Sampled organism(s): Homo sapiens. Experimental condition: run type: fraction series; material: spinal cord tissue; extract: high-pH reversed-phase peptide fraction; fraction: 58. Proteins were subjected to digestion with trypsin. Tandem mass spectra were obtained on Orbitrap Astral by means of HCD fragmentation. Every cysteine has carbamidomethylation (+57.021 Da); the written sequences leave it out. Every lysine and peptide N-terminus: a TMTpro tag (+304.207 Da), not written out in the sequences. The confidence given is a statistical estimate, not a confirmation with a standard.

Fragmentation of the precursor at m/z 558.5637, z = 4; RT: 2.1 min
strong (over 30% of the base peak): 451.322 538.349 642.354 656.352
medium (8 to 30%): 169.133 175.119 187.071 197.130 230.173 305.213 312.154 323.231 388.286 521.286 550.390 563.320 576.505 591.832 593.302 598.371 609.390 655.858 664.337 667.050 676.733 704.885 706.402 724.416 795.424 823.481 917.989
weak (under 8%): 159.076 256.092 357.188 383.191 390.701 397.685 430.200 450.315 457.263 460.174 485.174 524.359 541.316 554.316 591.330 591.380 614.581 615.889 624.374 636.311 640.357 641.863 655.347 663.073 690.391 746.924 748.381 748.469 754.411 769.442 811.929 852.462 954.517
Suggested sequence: SEN(+0.98)GKGEPVDASK
Reliability: very strong
PTMs: deamidation on N3 | Precursor error: -0.3 ppm | Cleavages seen: 10 of 12 | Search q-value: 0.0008 | Order taken from the database: S1-E2, G4-K5
Peak labels: [(451.322, "y1 +K"), (538.349, "y2 +S"), (609.390, "y3 +A"), (724.416, "y4 +D"), (823.481, "y5 +V"), (521.286, "b2 +SE"), (636.311, "b3 +N(+0.98)"), (563.320, "b5++ +GK"), (591.832, "b6++ +G"), (656.352, "b7++ +E"), (704.885, "b8++ +P"), (754.411, "b9++ +V"), (811.929, "b10++ +D"), (591.380, "y3-H2O"), (706.402, "y4-H2O"), (159.076, "int(AS)"), (187.071, "int(GE)"), (312.154, "int(PVD)"), (383.191, "int(GEPV)"), (305.213, "intact tag")]